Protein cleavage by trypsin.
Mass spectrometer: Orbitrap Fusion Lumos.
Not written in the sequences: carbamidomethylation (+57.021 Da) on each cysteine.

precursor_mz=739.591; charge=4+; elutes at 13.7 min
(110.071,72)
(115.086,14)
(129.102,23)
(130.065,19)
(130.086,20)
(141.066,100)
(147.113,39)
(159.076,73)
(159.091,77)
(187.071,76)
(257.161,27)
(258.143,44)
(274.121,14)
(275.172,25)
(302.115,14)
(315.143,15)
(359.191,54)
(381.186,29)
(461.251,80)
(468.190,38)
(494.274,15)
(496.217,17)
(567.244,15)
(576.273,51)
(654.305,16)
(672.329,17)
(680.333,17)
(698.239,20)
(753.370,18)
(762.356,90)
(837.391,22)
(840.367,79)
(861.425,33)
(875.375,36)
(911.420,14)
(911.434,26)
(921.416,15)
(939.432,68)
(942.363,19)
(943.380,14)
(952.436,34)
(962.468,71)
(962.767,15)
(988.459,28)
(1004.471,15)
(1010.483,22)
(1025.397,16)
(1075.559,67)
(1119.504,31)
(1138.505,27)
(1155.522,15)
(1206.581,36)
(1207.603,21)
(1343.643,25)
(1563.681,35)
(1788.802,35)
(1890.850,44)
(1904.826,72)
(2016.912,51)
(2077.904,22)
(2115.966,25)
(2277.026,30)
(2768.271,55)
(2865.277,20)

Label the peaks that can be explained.
147.113 y1 | 275.172 y2 | 461.251 y3 | 576.273 y4 | 762.356 y5 | 861.425 y6 | 962.468 y7 | 1075.559 y8 | 1206.581 y9 | 1343.643 y10 | 672.329 y10++ | 837.391 y13++ | 1788.802 y14 | 2016.912 y16 | 2115.966 y17 | 1138.505 y18++ | 187.071 b2 | 567.244 b6 | 680.333 b7 | 840.367 b8 | 939.432 b9 | 875.375 b16++ | 129.102 y1-H2O | 130.086 y1-NH3 | 257.161 y2-H2O | 258.143 y2-NH3 | 921.416 b9-H2O | 2077.904 b19-NH3 | 159.076 a2 | 911.434 a9 | 274.121 int. LC | 302.115 int. WD | 315.143 int. WQ | 381.186 int. SGVH | 110.071 H immonium | 159.091 W immonium

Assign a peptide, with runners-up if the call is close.
ADSGVHLCVIDDSNEHMLTVWDWQK
Confidence in the match: 99%